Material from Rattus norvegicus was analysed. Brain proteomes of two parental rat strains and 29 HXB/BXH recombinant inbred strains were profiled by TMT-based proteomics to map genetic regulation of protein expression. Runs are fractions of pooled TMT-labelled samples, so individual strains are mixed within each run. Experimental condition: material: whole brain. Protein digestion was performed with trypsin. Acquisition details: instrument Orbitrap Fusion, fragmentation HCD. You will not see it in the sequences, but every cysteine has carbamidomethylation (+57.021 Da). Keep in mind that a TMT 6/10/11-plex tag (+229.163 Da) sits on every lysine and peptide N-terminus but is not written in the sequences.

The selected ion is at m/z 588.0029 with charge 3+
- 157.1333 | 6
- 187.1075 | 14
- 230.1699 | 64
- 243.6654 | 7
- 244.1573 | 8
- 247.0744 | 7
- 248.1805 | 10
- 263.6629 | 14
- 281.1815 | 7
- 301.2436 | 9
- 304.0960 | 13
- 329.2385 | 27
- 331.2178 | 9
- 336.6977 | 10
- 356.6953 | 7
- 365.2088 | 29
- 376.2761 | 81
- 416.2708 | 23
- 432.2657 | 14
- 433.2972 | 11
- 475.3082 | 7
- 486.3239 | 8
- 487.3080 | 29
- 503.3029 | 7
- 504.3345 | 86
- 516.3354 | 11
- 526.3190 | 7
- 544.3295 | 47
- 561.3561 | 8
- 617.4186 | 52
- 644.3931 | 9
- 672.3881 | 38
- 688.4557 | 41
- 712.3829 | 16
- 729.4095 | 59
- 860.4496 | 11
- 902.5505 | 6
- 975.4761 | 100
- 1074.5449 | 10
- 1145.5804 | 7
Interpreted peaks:
376.2761 → y1
504.3345 → y2
617.4186 → y3
688.4557 → y4
902.5505 → y6
329.2385 → b1
416.2708 → b2
544.3295 → b3
672.3881 → b4
729.4095 → b5
860.4496 → b6
975.4761 → b7
1074.5449 → b8
1145.5804 → b9
486.3239 → y2-H2O
487.3080 → y2-NH3
244.1573 → y2-NH3++
526.3190 → b3-H2O
712.3829 → b5-NH3
301.2436 → a1
516.3354 → a3
644.3931 → a4
247.0744 → internal MD
304.0960 → internal GMD
230.1699 → intact tag
Assignment: VSQQGMDVALQK (confidence 0.99)
Modified residues: only the fixed ones; Error: +0.5 ppm; Bond coverage: 11 of 11; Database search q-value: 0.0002; Measured neutral mass: 1760.987 Da; Stretches of unproven order: none